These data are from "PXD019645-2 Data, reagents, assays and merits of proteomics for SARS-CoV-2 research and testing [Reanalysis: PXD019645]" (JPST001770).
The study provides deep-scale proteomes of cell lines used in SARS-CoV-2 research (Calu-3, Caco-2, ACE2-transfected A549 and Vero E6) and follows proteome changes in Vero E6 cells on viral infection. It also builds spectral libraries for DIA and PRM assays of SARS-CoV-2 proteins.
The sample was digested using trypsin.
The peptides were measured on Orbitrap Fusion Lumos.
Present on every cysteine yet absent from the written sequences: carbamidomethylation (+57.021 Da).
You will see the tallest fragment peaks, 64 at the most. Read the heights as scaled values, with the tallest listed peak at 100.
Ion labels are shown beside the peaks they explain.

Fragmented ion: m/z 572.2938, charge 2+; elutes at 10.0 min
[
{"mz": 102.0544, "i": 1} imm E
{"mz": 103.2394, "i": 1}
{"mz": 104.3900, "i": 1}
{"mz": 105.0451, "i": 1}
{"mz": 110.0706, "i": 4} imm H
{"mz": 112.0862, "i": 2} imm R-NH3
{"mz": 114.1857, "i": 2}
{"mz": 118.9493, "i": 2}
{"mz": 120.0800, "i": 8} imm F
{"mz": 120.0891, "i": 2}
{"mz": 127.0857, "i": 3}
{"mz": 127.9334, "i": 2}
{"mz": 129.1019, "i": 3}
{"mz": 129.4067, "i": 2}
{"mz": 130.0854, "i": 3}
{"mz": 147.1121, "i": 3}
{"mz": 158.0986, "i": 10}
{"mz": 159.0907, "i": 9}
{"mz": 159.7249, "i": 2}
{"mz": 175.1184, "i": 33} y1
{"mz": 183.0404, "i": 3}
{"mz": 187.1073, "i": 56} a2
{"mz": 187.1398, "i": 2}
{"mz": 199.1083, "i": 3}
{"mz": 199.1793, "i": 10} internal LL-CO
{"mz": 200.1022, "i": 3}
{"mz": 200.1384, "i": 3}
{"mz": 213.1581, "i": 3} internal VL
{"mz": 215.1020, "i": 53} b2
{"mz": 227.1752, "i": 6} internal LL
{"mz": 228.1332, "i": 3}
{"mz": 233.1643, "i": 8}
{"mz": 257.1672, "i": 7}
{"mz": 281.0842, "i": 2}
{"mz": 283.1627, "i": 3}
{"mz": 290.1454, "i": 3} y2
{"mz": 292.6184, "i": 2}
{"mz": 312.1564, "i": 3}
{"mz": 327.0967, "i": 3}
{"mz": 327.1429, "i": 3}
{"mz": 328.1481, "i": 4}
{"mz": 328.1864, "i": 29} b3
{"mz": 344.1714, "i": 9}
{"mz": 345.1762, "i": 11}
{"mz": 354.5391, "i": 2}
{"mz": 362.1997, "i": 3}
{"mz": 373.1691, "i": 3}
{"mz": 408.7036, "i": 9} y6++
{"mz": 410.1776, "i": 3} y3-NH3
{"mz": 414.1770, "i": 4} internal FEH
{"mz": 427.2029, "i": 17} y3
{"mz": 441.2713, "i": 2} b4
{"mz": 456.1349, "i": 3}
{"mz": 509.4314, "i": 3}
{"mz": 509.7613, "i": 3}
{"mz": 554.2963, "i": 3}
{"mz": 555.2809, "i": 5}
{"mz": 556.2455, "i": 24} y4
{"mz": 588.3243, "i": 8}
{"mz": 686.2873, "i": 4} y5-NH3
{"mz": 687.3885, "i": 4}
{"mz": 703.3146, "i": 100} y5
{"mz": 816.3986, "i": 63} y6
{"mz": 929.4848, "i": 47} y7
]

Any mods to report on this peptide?
No modification to report.

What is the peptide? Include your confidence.
DVLLFEHDR [99%]